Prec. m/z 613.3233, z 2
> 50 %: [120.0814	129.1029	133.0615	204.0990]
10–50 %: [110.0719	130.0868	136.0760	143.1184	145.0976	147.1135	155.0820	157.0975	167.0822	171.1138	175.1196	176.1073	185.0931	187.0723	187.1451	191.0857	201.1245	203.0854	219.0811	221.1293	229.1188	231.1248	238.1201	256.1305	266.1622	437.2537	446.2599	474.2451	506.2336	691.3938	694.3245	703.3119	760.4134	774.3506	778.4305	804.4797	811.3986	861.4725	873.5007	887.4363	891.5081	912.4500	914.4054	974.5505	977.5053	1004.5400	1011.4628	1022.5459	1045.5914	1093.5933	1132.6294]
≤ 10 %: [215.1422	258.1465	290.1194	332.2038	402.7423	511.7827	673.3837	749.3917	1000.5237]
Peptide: KHTGPGILSMAN - possible; KHTGPGLLSMAN - possible
Precursor neutral mass: 1224.632 Da
What each peak is under the best match: y(1) 133.0615, y(2) 204.0990, b(2) 266.1622, b(7) 691.3938, b(8) 804.4797, b(8)(2+) 402.7423, b(9) 891.5081, b(9)(2+) 446.2599, b(10) 1022.5459, b(10)(2+) 511.7827, b(11) 1093.5933, y(2)-NH3 187.0723, b(7)-H2O 673.3837, b(9)-H2O 873.5007, b(9)-H2O(2+) 437.2537, b(10)-H2O 1004.5400, int. TGP-H2O 238.1201, int. TGP 256.1305, int. SMA 290.1194, immonium H 110.0719

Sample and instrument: The protein sample was treated with trypsin for digestion. Ions fragmented via HCD.